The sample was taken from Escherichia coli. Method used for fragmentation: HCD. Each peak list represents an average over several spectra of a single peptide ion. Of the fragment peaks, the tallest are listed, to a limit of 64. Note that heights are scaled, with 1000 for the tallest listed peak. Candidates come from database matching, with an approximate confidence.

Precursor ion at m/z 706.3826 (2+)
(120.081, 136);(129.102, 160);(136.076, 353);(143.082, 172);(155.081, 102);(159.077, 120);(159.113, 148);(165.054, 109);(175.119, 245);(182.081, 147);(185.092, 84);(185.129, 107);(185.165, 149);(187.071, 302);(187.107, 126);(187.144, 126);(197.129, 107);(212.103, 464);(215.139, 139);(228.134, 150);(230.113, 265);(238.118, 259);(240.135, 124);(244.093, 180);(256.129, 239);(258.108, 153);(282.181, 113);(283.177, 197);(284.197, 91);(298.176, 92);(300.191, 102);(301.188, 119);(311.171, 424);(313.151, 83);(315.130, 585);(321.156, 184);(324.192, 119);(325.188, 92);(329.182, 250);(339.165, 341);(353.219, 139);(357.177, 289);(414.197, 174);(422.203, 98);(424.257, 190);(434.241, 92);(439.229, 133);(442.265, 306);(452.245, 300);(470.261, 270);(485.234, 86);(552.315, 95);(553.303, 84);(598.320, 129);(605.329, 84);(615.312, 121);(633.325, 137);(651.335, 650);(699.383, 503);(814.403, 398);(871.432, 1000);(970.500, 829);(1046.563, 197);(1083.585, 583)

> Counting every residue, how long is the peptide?
Residue count: 13.

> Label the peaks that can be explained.
120.081 [F immonium], 136.076 [Y immonium], 143.082 [b2], 159.077 [internal AS], 159.113 [internal SV-CO], 175.119 [y1], 187.107 [internal SV], 212.103 [b3-H2O], 230.113 [b3], 282.181 [internal SVL-H2O], 300.191 [internal SVL], 301.188 [a4], 311.171 [b4-H2O], 329.182 [b4], 422.203 [y3-NH3], 424.257 [b5-H2O], 439.229 [y3], 442.265 [b5], 552.315 [y4], 699.383 [y5], 814.403 [y6], 871.432 [y7], 970.500 [y8], 1083.585 [y9]

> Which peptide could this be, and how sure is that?
AASVLVGDFIYTR
Chance of being right: 99%